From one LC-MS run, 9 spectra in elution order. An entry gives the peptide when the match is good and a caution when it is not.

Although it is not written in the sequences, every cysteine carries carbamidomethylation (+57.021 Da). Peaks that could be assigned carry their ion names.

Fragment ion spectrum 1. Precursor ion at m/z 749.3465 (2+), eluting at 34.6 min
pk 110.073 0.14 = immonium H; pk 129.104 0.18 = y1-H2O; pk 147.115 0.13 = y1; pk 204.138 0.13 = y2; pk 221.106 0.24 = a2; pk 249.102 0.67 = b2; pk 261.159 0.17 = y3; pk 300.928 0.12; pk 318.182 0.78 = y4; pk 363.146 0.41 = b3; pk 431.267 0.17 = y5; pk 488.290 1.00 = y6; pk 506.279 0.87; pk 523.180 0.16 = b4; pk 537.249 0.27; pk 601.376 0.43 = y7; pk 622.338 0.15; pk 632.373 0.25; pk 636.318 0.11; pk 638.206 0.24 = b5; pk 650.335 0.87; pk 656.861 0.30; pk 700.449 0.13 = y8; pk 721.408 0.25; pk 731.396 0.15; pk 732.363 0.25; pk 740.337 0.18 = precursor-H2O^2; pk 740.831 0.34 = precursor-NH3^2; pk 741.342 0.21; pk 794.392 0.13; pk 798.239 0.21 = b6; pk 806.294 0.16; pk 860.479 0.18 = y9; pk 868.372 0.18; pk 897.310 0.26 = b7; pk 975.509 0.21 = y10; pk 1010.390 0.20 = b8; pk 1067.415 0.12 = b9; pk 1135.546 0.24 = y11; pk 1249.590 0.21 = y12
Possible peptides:
  E[-18.0106]HNCDCVIGLGGGK (fairly high, 90%)
Modifications: dehydration on E1
Precursor error: +19.0 ppm
Order taken from the database: E1-H2

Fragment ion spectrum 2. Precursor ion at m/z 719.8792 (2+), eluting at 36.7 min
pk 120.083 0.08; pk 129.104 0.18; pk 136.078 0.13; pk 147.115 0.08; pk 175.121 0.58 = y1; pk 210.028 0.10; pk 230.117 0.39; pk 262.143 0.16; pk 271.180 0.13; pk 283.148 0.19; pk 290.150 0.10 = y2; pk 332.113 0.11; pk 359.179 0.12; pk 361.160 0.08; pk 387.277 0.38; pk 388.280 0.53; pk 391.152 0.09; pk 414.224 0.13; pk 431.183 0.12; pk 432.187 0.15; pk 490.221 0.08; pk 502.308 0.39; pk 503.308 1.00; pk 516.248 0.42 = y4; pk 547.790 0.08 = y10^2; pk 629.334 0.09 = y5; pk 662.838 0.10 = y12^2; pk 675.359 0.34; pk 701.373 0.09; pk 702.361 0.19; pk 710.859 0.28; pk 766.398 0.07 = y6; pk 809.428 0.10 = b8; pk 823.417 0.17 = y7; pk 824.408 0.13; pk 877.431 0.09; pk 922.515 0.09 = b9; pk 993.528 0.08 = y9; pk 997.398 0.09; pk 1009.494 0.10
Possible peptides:
  ITETGLGHIPEDR picked at isotope +1 (high, 99%)
Modifications: none
Order taken from the database: T2-E3, G5-L6, P10-E11

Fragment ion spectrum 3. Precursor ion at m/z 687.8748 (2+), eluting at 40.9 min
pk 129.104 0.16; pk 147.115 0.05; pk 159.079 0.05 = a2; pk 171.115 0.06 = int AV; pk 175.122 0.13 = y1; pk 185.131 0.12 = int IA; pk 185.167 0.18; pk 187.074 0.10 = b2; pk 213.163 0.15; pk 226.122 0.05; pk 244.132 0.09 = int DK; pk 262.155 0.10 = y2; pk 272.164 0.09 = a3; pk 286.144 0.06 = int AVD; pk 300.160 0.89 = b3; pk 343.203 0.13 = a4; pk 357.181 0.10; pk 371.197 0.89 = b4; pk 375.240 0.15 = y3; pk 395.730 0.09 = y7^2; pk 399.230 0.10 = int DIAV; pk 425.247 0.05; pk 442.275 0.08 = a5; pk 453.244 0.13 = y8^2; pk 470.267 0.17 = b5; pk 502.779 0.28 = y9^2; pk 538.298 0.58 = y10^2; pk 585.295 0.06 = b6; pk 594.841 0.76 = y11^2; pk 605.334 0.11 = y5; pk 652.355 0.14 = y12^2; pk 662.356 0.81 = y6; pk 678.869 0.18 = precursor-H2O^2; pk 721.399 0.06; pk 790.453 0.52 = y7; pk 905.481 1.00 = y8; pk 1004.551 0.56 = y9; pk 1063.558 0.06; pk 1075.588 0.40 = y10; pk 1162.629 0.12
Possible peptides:
  ADIAVDKGTEISR (high, 99%)
Modifications: none
Precursor error: +14.5 ppm
Specificity: one end was not made by the enzyme
Order taken from the database: T9-E10

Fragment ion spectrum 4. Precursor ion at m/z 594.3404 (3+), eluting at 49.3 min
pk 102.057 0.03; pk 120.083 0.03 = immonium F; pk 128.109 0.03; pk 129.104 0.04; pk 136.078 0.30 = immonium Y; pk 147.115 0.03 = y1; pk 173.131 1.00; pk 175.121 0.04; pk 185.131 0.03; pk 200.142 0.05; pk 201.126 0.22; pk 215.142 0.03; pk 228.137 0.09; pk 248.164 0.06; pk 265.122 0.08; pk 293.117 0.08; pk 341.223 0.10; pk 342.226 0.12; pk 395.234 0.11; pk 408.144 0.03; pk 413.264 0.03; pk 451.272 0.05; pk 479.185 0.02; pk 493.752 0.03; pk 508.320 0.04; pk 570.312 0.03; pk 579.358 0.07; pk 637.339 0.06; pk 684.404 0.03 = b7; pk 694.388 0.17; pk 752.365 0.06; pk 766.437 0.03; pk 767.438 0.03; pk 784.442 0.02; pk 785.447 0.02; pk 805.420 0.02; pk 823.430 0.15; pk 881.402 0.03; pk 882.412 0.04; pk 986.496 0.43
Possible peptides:
  GKVTGIQPYGAFVSLDK picked at isotope +1 (very low, 35%)
  TPSDGYQLFRINKIK picked at isotope +1 (very low, 5%)
  none of these (low, 60%)

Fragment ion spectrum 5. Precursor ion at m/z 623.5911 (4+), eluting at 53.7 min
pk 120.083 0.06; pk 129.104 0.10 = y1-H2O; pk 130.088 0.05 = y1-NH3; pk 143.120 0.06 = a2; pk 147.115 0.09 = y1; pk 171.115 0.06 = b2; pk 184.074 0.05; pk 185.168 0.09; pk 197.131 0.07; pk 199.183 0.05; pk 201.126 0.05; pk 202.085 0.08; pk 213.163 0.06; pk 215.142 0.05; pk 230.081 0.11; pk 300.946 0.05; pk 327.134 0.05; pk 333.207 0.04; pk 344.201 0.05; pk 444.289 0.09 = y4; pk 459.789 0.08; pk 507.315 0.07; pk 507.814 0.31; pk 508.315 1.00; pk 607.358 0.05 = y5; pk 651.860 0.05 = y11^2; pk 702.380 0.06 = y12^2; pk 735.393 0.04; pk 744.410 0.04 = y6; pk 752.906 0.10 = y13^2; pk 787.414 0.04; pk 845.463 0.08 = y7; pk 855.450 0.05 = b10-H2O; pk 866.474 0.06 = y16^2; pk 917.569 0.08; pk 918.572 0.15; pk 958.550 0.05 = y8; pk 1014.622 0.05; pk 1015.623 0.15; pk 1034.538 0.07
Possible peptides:
  IGVTGLSMGGITTCALLTHYPSIK picked at isotope +1 (fairly high, 90%)
Modifications: only the fixed ones
Protein match: Hydrolase (CKN69_10675, A0A5F0MCD3)
Residues: 110-133
Taxon: Carnobacterium divergens
Order taken from the database: I1-G2, V3-M8, G9-I11, C14-L16, P21-I23

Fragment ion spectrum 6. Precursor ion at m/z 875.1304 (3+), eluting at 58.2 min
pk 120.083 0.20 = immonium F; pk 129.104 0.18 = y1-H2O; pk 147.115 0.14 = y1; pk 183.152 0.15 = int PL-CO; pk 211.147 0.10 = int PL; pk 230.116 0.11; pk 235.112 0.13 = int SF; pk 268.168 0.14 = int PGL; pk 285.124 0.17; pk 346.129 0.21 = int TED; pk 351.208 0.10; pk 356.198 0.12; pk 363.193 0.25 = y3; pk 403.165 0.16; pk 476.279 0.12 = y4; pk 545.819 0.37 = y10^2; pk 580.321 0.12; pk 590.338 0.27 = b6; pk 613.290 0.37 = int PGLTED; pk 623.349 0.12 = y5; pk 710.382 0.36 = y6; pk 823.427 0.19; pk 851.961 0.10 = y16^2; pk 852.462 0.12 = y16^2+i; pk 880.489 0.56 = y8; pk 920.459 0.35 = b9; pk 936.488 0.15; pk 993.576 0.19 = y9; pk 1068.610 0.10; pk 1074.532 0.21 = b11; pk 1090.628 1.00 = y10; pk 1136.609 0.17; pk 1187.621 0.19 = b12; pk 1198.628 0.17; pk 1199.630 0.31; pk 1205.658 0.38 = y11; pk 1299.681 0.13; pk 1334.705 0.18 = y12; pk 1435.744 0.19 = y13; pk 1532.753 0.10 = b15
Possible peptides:
  GKGTFVSENPGLTEDPLGLSFITDK picked at isotope +1 (high, 99%)
Modifications: none
Order taken from the database: G1-V6, S7-N9, P10-G11, G18-L19, T23-D24

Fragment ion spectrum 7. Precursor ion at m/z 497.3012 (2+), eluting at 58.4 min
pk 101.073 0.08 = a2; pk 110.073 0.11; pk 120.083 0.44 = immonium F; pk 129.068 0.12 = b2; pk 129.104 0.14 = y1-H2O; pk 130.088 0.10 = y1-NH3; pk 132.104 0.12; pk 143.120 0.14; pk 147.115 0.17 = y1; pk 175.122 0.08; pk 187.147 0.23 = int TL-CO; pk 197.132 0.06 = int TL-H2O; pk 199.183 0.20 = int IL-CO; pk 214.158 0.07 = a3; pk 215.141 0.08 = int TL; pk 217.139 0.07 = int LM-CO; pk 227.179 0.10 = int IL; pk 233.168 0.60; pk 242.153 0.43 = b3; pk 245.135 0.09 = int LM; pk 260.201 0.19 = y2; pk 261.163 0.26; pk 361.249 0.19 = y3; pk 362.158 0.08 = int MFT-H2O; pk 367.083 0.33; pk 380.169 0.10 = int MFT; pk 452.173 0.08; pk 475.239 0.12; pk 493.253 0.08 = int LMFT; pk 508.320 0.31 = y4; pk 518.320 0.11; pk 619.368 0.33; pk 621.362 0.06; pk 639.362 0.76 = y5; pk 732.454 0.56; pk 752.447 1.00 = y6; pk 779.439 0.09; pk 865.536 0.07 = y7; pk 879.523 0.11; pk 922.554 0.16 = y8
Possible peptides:
  AGILMFTLK (high, 99%)
Modifications: none
Precursor error: +15.1 ppm
Specificity: one end was not made by the enzyme
Order taken from the database: none

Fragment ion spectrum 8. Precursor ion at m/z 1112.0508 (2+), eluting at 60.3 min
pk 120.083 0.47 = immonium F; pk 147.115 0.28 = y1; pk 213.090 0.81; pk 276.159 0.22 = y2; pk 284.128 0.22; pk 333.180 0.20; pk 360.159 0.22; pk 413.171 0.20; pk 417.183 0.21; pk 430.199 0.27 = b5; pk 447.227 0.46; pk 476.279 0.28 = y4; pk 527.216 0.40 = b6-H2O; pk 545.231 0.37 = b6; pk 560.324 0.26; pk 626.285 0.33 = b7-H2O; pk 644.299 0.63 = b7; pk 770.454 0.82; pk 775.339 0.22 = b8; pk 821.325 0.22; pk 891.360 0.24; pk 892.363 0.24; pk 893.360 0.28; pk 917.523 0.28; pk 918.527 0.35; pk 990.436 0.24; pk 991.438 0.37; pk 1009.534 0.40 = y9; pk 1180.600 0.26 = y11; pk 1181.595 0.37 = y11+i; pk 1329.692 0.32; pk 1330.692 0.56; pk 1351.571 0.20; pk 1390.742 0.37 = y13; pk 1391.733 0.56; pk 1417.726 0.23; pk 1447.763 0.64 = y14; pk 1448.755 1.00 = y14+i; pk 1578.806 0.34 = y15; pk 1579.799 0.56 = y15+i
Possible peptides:
  GGDSLDVMGPLGNGFSLETVEK picked at isotope +1 (medium, 70%)
  GGDSLDVMGPLGN[+0.9840]GFSLETVEK (very low, 20%)
Protein match: Dihydroorotate dehydrogenase B (NAD(+)), electron transfer subunit (pyrK, A0A7Z8G3T3)
Residues: 84-105
Taxon: Carnobacterium divergens

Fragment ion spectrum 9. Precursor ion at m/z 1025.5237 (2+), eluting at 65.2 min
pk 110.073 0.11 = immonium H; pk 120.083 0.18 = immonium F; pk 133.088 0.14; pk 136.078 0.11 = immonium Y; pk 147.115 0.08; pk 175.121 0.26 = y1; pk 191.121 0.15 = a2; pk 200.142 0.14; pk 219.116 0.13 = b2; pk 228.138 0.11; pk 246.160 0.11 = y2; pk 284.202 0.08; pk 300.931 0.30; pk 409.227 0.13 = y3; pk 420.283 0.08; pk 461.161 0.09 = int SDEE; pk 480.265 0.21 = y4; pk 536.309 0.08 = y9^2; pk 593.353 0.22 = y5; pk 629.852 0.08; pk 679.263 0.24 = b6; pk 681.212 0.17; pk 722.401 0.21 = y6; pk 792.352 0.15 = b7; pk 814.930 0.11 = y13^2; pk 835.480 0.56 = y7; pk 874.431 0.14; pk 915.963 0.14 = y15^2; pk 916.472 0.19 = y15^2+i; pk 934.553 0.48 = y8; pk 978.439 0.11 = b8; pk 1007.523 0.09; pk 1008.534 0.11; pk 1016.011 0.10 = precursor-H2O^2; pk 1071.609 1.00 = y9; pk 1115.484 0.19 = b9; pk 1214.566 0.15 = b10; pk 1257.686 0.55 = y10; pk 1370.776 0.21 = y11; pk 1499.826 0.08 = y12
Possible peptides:
  AFSDEELWHVLELAYAR picked at isotope +1 (high, 99%)
Modifications: none
Order taken from the database: A1-F2, S3-D4

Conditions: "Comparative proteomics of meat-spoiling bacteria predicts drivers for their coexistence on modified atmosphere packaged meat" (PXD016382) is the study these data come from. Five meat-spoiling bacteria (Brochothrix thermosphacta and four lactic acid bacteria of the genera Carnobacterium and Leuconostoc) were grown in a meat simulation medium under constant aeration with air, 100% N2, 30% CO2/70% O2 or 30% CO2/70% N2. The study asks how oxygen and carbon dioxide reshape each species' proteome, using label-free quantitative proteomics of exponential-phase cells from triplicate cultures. Sample details: material: bacterial cells; medium: meat simulation medium; time: exponential growth phase. Digestion of the proteins employed trypsin. The spectra come from Q Exactive HF-X, and fragmentation was by HCD.